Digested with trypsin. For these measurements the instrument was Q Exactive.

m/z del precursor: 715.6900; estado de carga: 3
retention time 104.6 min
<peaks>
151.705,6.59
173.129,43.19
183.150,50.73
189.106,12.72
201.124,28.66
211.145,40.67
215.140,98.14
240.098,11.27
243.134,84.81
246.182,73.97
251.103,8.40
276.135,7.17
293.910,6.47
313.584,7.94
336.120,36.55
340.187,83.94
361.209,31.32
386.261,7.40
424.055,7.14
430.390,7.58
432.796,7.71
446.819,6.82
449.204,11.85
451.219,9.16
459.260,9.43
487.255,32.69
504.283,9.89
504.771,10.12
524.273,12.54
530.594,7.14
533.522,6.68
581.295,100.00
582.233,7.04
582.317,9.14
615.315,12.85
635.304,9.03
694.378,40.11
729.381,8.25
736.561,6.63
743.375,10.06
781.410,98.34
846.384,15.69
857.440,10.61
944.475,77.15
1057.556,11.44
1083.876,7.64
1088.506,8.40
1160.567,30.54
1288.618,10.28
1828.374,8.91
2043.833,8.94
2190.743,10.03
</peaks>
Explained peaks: 173.129 internal SL-28; 183.150 internal PL-28; 201.124 internal SL; 211.145 internal PL; 215.140 a2; 243.134 b2; 246.182 y2; 251.103 internal YS; 276.135 internal FQ; 336.120 internal GYD; 340.187 b3; 361.209 y3; 449.204 internal LGYD; 487.255 internal PLEF; 524.273 y4; 581.295 y5; 582.317 b5; 615.315 internal PLEFQ; 694.378 y6; 729.381 b6; 743.375 internal PLEFQQ; 781.410 y7; 857.440 b7; 944.475 y8; 1057.556 y9; 1088.506 b9; 1160.567 y10; 1288.618 y11
Leading candidate: LEPLEFQQCLYSLGYDVK (confidence 0.99)
Mods: none
Theoretical neutral mass: 2144.0500 Da
Error: -0.8 ppm
Intensity explained: 84%
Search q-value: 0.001
Observed mass: 2144.048 Da
Residues the ladder does not order: L1-E2, L4-E5, V17-K18